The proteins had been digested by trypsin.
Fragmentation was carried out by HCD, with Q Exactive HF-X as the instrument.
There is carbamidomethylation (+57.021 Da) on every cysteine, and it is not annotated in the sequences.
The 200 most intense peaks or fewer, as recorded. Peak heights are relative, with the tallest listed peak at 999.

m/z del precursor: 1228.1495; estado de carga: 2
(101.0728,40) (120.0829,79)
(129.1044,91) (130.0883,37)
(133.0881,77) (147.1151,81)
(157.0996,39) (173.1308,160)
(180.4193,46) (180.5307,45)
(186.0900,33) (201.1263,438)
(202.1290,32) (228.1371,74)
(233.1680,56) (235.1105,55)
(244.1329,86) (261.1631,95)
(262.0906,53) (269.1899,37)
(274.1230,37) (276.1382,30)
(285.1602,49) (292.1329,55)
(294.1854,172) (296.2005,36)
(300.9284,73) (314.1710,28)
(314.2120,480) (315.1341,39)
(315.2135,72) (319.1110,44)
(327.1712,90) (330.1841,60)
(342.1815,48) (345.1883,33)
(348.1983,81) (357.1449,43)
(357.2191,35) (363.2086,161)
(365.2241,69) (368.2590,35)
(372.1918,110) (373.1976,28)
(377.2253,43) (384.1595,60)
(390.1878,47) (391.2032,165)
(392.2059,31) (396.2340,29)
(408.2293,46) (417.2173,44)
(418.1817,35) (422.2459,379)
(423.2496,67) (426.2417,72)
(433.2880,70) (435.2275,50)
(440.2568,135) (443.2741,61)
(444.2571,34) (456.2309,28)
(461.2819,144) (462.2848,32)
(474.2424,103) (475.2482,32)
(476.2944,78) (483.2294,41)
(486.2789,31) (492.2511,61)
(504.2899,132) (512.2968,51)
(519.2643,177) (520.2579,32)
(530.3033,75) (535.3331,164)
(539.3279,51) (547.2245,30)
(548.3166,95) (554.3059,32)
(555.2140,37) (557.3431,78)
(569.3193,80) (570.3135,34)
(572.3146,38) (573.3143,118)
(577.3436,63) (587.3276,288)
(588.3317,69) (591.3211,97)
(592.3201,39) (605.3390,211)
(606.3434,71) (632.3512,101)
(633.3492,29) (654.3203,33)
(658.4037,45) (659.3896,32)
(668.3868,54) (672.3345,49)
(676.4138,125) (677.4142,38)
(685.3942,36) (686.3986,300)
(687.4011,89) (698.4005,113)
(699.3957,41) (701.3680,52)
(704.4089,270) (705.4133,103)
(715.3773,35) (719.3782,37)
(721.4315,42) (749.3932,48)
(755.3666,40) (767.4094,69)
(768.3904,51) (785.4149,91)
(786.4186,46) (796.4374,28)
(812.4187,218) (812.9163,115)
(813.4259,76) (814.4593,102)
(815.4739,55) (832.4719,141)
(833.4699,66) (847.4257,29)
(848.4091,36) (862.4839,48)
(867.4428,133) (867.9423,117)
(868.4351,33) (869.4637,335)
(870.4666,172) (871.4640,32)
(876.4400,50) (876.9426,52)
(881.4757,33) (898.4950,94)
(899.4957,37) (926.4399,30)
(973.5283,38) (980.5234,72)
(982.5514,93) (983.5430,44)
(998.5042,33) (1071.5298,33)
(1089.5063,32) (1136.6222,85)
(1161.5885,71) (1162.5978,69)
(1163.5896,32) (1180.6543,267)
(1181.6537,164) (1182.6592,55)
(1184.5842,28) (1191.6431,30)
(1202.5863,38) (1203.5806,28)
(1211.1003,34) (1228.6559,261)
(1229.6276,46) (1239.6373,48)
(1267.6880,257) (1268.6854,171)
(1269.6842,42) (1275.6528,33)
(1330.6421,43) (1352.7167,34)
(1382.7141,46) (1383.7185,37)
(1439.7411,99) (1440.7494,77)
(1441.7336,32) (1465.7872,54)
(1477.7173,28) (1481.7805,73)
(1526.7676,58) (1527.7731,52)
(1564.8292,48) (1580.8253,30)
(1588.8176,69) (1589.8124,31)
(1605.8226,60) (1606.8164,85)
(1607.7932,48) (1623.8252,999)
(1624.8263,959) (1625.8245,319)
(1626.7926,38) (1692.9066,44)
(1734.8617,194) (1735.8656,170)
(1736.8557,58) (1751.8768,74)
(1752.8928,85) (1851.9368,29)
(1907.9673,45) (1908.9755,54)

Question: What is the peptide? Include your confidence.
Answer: TVIFSGVQPSGDSPTLGNYLGAFK, almost certain

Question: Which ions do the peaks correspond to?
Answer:
1623.8252: y16
1624.8263: y16 isotope
314.2120: b3
201.1263: b2
422.2459: y4
869.4637: y8
1625.8245: y16 2nd isotope
686.3986: b7-H2O
587.3276: b6-H2O
704.4089: b7
1180.6543: y11
1267.6880: y12
812.4187: y16++
605.3390: b6
1734.8617: y17-NH3
870.4666: y8 isotope
294.1854: y2
1268.6854: y12 isotope
1735.8656: y17-NH3 isotope
391.2032: NYL internal
1181.6537: y11 isotope
535.3331: y5
173.1308: a2
461.2819: b4
832.4719: b8
867.4428: y17-H2O++
676.4138: a7
867.9423: y17-H2O++ isotope
812.9163: y16++ isotope
698.4005: y6
372.1918: SGVQ internal
705.4133: b7 isotope
814.4593: b8-H2O
1439.7411: y14
548.3166: b5
261.1631: IF internal
982.5514: y9
129.1044: y1-H2O
687.4011: b7-H2O isotope
244.1329: SGV internal
1606.8164: y16-H2O isotope
1752.8928: y17 isotope
348.1983: y3-NH3
147.1151: y1
120.0829: Imm-F
1440.7494: y14 isotope
530.3033: b5-H2O
228.1371: VQ internal
1751.8768: y17
315.2135: b3 isotope
606.3434: b6 isotope
433.2880: a4
365.2241: y3
588.3317: b6-H2O isotope
423.2496: y4 isotope
833.4699: b8 isotope
443.2741: b4-H2O
1605.8226: y16-H2O
1526.7676: y15
1736.8557: y17-NH3 2nd isotope
233.1680: IF-CO internal
292.1329: FSG internal
235.1105: FS internal
1182.6592: y11 2nd isotope
1908.9755: y19 isotope
1527.7731: y15 isotope
876.9426: y17++ isotope
876.4400: y17++
285.1602: GVQ internal
1382.7141: y13
1907.9673: y19
357.1449: PSGD internal
1269.6842: y12 2nd isotope
101.0728: Imm-Q
157.0996: GV internal
677.4142: a7 isotope
274.1230: FSG-H2O internal
130.0883: y1-NH3
1383.7185: y13 isotope
296.2005: b3-H2O
462.2848: b4 isotope
871.4640: y8 2nd isotope
202.1290: b2 isotope
392.2059: NYL internal isotope
276.1382: GAF internal
373.1976: SGVQ internal isotope
Likely co-fragmented peptide: NM[+15.9949]GVEDNTVELDYVLGDTVMVK/2 at m/z 1229.09, with b2 262.0906, b3 319.1110, y3 377.2253, b4 418.1817, y4 476.2944, b5 547.2245, y5 577.3436, y7 749.3932, y8 862.4839, y13 1481.7805